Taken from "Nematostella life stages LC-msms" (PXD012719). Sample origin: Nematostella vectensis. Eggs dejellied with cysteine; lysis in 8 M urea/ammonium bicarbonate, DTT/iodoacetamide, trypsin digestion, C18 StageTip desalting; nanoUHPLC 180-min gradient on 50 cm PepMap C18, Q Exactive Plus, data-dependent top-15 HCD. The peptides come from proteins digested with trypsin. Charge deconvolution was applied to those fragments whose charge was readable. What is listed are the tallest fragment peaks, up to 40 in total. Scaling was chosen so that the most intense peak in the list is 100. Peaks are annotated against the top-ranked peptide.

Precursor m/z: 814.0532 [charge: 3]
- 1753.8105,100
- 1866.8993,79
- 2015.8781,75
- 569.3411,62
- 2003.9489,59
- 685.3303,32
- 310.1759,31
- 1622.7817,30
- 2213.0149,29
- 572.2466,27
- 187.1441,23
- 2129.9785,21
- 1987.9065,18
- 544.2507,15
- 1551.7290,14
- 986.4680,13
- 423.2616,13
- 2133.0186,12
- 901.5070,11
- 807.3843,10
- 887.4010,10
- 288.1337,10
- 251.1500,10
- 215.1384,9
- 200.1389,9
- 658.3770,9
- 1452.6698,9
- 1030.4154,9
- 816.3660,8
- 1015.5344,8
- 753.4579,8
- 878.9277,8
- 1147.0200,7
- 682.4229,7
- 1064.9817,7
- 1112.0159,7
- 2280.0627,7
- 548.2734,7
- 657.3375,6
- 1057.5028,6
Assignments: y18 (2213.0149); y16 (1987.9065); y8 (901.5070); a2 (200.1389)
Candidate peptides:
* NLPQDFQDC[+57.0215]HFHPSTTNILR - uncertain, 60%